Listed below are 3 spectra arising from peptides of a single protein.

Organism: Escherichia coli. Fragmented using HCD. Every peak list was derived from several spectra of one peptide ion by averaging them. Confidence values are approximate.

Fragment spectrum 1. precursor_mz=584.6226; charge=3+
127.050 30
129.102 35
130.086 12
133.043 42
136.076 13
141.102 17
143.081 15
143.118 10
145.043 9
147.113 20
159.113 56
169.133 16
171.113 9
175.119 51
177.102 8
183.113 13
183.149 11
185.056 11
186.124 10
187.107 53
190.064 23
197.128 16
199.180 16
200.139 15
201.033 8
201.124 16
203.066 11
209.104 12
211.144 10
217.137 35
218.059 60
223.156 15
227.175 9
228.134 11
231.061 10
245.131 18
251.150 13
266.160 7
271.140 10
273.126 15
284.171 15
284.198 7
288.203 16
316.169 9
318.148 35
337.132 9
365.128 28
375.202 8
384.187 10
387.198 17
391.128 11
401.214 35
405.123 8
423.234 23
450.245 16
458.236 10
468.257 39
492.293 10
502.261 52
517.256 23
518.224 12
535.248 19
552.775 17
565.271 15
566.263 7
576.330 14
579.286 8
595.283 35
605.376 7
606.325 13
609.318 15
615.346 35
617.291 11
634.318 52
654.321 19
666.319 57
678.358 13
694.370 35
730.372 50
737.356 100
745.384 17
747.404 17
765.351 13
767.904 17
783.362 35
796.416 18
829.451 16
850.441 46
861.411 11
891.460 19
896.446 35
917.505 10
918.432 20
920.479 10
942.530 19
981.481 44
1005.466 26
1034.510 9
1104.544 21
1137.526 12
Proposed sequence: C[Carbamidomethyl]GFGLIAHIEGEPSHK
Match probability: 0.99
Assigned peaks:
y1-H2O	129.10
y1-NH3	130.09
a1	133.04
y1	147.11
y3-H2O^2	177.10
a2	190.06
b2	218.06
y2-H2O	266.16
y2	284.17
internal GLI	284.20
a3	337.13
b3	365.13
internal GFGL	375.20
y4-H2O	450.25
y4	468.26
y9^2	517.26
y10^2	552.78
y5-H2O	579.29
y11^2	609.32
y6	654.32
y13^2	694.37
y7-H2O	765.35
y14^2	767.90
y7	783.36
y15^2	796.42
y8	896.45
y10	1104.54

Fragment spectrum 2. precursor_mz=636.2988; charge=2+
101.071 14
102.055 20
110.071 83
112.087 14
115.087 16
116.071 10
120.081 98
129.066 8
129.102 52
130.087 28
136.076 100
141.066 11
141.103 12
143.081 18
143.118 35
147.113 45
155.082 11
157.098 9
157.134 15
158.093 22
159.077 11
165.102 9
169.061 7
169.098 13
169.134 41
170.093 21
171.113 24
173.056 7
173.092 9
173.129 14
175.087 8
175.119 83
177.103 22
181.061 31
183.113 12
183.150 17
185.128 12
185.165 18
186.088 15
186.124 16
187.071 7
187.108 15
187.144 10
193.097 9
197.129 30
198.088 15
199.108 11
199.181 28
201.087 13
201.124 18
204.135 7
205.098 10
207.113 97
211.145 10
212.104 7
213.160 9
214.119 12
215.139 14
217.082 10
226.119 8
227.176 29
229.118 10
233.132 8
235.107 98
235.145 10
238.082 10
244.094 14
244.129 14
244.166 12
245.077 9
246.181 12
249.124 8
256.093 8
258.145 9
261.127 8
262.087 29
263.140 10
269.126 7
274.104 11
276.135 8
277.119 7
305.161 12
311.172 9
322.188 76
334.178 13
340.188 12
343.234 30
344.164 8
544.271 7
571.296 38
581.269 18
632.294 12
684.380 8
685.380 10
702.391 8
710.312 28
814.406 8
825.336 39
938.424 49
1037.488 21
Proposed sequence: AYVLDESGDFR
Match probability: 0.99
Assigned peaks:
imm. E	102.06
imm. R-NH3	112.09
imm. F	120.08
imm. Y	136.08
y1-NH3	158.09
y1	175.12
a2	207.11
b2	235.11
internal ESG-H2O	256.09
internal ESG	274.10
y2-NH3	305.16
y2	322.19
b3	334.18
y5	581.27
y6	710.31
y7	825.34
y8	938.42
y9	1037.49

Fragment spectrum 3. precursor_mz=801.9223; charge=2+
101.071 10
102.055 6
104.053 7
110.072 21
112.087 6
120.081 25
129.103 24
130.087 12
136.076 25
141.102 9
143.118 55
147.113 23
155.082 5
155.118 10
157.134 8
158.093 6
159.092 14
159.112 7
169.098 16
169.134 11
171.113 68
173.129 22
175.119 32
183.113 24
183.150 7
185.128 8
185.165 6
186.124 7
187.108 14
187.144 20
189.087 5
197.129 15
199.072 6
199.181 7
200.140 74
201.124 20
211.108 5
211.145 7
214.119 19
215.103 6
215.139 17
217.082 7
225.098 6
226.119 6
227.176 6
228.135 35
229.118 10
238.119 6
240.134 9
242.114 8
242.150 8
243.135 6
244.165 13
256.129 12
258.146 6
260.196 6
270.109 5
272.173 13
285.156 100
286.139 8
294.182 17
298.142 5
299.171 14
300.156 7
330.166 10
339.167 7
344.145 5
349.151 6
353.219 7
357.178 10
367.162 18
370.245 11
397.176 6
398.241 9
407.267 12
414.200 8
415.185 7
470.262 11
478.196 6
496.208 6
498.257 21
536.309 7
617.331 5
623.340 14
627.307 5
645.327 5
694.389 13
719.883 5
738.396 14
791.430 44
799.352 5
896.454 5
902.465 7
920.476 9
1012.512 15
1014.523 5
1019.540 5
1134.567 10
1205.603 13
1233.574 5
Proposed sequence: AVNIADVEPASELFK
Match probability: 0.99
Assigned peaks:
imm. E	102.06
imm. F	120.08
y1-H2O	129.10
y1-NH3	130.09
a2	143.12
y1	147.11
b2	171.11
internal PAS-H2O	238.12
internal PAS	256.13
b3	285.16
internal ADV	286.14
y2	294.18
internal EPA	298.14
internal NIA	299.17
internal IAD	300.16
internal SEL	330.17
internal DVE	344.15
a4	370.25
b4	398.24
y3	407.27
internal NIAD	414.20
internal ADVE	415.19
internal PASEL	498.26
y4	536.31
y5	623.34
internal PASELF	645.33
y7	791.43
y8-H2O	902.47
y8	920.48
y9	1019.54
y10	1134.57
y11	1205.60

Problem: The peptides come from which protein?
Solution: Glutamate synthase [NADPH] large chain (gltB, P09831).

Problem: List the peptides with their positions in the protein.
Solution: CGFGLIAHIEGEPSHK (12-27), AVNIADVEPASELFK (842-856), AYVLDESGDFR (1394-1404).

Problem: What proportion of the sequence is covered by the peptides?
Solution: 42 of its 1486 residues (3%).